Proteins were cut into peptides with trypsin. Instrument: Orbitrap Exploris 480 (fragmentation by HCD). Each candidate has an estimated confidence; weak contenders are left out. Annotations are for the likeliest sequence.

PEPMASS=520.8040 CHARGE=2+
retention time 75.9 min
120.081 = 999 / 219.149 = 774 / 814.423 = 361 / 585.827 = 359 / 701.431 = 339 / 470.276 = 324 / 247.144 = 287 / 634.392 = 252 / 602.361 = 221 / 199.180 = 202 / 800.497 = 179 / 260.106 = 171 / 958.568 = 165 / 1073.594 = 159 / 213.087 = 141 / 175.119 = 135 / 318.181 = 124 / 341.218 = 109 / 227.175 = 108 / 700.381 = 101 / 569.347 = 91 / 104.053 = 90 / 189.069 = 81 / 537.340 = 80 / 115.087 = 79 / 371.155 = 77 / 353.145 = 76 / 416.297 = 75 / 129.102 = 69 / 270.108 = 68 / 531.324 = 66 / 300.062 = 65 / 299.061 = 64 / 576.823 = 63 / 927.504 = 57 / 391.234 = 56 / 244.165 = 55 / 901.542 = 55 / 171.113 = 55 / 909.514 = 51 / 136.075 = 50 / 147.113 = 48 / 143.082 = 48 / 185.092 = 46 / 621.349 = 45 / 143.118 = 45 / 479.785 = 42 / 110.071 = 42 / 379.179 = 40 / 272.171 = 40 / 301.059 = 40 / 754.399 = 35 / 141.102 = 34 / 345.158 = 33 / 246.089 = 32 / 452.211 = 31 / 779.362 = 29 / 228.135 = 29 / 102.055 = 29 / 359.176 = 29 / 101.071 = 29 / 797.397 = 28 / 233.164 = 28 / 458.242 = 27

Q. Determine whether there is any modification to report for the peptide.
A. No, none.

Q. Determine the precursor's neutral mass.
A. From (m/z − 1.00728) × 2 we get 1039.593 Da.

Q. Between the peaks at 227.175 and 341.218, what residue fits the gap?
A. For a gap of 114.043, the match is asparagine (N), with residue mass 114.043.

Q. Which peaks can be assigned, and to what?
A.
104.05,M immonium
175.12,y1
199.18,a2
227.18,b2
272.17,y2
341.22,b3
345.16,internal NMV
359.18,internal LNM
458.24,internal LNMV
470.28,y4
700.38,y6
797.40,y7-NH3
814.42,y7
927.50,y8

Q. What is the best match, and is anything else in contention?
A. ILNMVPTPR, good
Probable co-eluting peptide: FVAAPDGTVVADLKR, 3+, precursor 520.29. Ions: b2 247.14, b3 318.18, y3 416.30, y4 531.32, y5 602.36, y6 701.43, y7 800.50, y8 901.54, y9 958.57, y10 1073.59